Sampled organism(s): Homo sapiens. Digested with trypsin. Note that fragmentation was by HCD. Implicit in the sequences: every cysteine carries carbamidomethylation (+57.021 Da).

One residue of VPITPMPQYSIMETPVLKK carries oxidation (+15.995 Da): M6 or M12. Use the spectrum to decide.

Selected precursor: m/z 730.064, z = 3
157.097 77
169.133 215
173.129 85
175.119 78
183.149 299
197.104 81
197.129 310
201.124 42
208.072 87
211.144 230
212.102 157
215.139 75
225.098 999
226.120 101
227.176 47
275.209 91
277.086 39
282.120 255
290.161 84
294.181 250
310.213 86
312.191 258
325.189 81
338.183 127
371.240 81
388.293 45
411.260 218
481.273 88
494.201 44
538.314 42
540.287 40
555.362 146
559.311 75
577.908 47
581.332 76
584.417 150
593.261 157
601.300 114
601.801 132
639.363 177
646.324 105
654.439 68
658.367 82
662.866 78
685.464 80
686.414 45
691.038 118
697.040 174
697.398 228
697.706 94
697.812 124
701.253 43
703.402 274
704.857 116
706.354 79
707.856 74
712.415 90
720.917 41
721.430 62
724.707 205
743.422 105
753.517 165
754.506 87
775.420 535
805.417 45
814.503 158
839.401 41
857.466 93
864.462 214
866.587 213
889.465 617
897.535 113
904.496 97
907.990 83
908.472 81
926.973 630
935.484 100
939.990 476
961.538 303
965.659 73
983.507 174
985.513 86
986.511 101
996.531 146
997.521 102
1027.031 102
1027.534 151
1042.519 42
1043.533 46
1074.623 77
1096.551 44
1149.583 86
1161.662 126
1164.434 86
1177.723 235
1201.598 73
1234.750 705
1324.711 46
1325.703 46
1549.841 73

Assigned site M12: VPITPMPQYSIM[Oxidation]ETPVLKK. M12 accounts for y13++ at 775.420, b8 at 864.462 and y8 at 961.538, which M6 cannot do.

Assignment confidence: firm, 99%
Ion assignments:
275.209 → y2 +KK
388.293 → y3 +L
584.417 → y5 +PV
685.464 → y6 +T
814.503 → y7 +E
961.538 → y8 +M[Oxidation]
481.273 → y8++
1074.623 → y9 +I
1161.662 → y10 +S
581.332 → y10++
1324.711 → y11 +Y
662.866 → y11++
1549.841 → y13 +PQ
775.420 → y13++
889.465 → y15++ +PM
939.990 → y16++ +T
996.531 → y17++ +I
697.040 → y18+++ +P
197.129 → b2 +VP
310.213 → b3 +I
411.260 → b4 +T
864.462 → b8
1027.534 → b9 +Y
743.422 → y13-CH4SO++
857.466 → y15-CH4SO++
907.990 → y16-CH4SO++
1096.551 → b10-H2O
169.133 → a2
294.181 → internal PIT-H2O
312.191 → internal PIT
540.287 → internal PITPM
1325.703 → y11 isotope